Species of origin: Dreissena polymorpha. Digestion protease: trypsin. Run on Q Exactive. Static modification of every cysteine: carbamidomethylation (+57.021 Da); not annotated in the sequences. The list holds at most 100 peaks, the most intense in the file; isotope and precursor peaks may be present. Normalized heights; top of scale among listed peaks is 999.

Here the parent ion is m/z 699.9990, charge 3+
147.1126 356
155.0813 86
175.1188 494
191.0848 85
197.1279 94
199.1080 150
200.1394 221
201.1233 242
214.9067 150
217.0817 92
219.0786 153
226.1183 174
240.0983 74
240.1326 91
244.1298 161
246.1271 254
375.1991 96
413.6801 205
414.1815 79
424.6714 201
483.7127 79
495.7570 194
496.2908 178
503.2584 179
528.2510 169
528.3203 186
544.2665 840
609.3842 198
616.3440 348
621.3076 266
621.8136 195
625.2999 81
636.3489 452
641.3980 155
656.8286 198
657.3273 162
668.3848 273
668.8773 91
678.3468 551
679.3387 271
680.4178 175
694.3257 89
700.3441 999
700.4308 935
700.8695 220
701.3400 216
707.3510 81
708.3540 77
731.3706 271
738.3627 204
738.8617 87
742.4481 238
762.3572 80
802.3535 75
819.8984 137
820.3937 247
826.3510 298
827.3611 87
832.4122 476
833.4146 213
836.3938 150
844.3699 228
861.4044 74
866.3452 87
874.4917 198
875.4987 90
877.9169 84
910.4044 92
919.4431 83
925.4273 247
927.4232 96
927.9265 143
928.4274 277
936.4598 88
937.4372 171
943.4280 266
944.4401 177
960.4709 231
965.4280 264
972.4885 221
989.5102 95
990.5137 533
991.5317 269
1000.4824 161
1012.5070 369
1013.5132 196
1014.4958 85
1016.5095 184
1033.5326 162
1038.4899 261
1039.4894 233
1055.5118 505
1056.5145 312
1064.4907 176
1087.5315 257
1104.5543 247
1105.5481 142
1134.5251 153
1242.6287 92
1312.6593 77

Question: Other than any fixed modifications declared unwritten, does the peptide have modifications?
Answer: Negative.

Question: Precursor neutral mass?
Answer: The value is 2096.975 Da, the product of (m/z − 1.00728) and 3.

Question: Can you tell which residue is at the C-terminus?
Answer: Arginine [R].

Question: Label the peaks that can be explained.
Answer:
* 175.1188 = y1 +R
* 496.2908 = y4 +HLA
* 609.3842 = y5 +L
* 680.4178 = y6 +A
* 874.4917 = y8 +GH
* 989.5102 = y9 +D
* 1104.5543 = y10 +D
* 621.3076 = y11++ +H
* 1312.6593 = y12 +A
* 656.8286 = y12++
* 738.3627 = y13++ +Y
* 819.8984 = y14++ +Y
* 927.9265 = y16++ +TD
* 244.1298 = b3 +SGV
* 972.4885 = y9-NH3
* 1087.5315 = y10-NH3
* 544.2665 = y10-NH3++
* 226.1183 = b3-H2O
* 694.3257 = precursor-NH3+++
* 621.8136 = y11++ isotope
* 657.3273 = y12++ isotope
* 738.8617 = y13++ isotope
* 820.3937 = y14++ isotope
* 875.4987 = y8 isotope
* 928.4274 = y16++ isotope
* 1105.5481 = y10 isotope

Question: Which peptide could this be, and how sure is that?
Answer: SGVTDYYAHDDGHALHLAR
Match probability: 99%
Other contenders: none close

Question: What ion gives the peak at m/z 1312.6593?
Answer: The peak at m/z 1312.6593 is y12: the last 12 residues (AHDDGHALHLAR), charge 1+.